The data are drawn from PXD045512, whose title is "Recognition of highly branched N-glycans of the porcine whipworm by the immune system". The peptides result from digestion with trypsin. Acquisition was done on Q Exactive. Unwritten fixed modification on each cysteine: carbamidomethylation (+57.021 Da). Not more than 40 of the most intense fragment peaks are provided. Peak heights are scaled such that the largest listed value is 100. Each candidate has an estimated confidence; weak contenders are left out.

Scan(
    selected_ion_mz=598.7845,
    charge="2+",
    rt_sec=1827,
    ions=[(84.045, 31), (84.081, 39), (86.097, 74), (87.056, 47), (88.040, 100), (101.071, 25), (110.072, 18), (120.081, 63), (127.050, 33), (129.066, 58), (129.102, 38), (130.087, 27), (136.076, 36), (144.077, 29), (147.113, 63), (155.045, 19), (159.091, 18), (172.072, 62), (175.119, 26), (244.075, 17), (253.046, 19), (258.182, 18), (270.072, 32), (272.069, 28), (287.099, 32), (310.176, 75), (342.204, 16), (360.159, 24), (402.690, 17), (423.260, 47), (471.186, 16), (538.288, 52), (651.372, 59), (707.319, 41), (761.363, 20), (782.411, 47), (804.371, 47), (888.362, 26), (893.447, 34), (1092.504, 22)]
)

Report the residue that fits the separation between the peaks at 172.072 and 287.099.
A gap of 115.027 fits aspartate (D), residue mass 115.027.

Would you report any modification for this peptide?
No modifications to list.

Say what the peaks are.
* 84.045 = immonium Q-NH3
* 84.081 = immonium K-NH3
* 86.097 = immonium L/I
* 87.056 = a1+
* 88.040 = immonium D
* 101.071 = immonium Q
* 129.102 = y1-H2O+
* 130.087 = y1-NH3+
* 136.076 = immonium Y
* 144.077 = a2+
* 147.113 = y1+
* 155.045 = b2-NH3+
* 172.072 = b2+
* 270.072 = b3-NH3+
* 287.099 = b3+
* 310.176 = y2+
* 342.204 = int. LDL
* 360.159 = int. MLD
* 423.260 = y3+
* 538.288 = y4+
* 651.372 = y5+
* 782.411 = y6+
* 893.447 = y7-NH3+

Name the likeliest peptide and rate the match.
NGDQMLDLYK [99%]

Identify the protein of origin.
Enolase (M513_09564, A0A085LX43), residues 343 to 352 (other genes whose proteins hold it: 1).